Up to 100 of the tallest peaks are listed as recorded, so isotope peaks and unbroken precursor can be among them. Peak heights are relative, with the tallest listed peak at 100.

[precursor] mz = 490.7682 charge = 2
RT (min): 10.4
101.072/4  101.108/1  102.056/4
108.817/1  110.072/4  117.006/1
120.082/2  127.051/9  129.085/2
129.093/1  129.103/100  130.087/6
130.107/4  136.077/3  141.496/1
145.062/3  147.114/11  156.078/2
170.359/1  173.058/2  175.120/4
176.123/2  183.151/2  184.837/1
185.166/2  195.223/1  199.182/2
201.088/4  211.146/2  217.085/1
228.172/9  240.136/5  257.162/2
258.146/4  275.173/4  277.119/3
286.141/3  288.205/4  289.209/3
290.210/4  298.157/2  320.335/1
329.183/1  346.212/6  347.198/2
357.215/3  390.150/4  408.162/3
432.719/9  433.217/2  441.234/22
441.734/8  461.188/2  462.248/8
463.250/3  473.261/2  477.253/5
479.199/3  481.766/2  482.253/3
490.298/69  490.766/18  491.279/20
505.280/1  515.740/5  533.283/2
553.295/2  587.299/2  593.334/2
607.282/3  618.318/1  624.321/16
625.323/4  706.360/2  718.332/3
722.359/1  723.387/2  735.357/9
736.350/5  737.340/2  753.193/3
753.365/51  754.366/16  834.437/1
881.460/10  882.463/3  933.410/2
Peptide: VKEFMAQK, probability 0.99
PTMs: none; Chemical formula: C44H73N11O12S; Calculated mass: 979.5161 Da; Cleavages seen: 7 of 7; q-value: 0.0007
Peaks accounted for: {"147.114": "y1", "275.173": "y2", "346.212": "y3", "477.253": "y4", "624.321": "y5", "753.365": "y6", "881.460": "y7", "441.234": "y7^2+", "228.172": "b2", "357.215": "b3", "706.360": "b6", "129.103": "y1-H2O", "130.087": "y1-NH3", "257.162": "y2-H2O", "258.146": "y2-NH3", "329.183": "y3-NH3", "735.357": "y6-H2O", "432.719": "y7-NH3^2+", "211.146": "b2-NH3", "481.766": "p-H2O^2+", "482.253": "p-NH3^2+", "490.766": "p^2+", "277.119": "int. EF", "390.150": "int. EFM-H2O", "408.162": "int. EFM", "479.199": "int. EFMA", "101.072": "immonium Q", "101.108": "immonium K", "102.056": "immonium E", "120.082": "immonium F", "130.107": "y1-H2O isotope", "433.217": "y7-NH3^2+ isotope", "441.734": "y7^2+ isotope", "625.323": "y5 isotope", "754.366": "y6 isotope", "882.463": "y7 isotope"}

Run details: The sample originates from Desulfofundulus sp. TPOSR. Conditions of this sample: strain: TPOSR (DSM 110707); genome: GCF_011393055.1; material: cells; treatment: methanol (20 mM) as electron donor; time: mid-exponential phase. The protease here was trypsin. Setup: Orbitrap Exploris 480, HCD.